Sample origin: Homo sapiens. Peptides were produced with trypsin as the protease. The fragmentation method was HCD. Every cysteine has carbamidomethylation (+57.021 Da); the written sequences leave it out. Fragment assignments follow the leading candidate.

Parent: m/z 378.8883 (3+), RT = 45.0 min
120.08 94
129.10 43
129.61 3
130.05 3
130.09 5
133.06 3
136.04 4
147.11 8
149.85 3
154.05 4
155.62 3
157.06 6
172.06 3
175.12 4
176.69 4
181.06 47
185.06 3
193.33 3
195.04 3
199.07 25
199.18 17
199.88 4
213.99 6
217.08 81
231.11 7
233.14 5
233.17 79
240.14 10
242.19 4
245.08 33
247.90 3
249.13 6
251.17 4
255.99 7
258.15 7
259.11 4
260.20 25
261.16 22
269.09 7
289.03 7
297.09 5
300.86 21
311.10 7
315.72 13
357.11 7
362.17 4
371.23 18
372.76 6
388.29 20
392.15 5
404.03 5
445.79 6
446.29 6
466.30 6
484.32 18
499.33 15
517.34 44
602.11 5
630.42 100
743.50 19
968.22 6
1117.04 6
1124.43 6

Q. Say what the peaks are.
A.
147.11	y1
260.20	y2
388.29	y3
517.34	y4
630.42	y5
315.72	y5^2+
743.50	y6
445.79	y7^2+
245.08	b2
392.15	b3
129.10	y1-H2O
130.09	y1-NH3
242.19	y2-H2O
499.33	y4-H2O
217.08	a2
233.17	int FI-CO
240.14	int EK-H2O
258.15	int EK
261.16	int FI
371.23	int IEK
484.32	int IIEK
120.08	imm. F
446.29	y7^2+ M+1

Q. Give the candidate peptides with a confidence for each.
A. DEFIIEKLK 99%

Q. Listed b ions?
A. b2 and b3.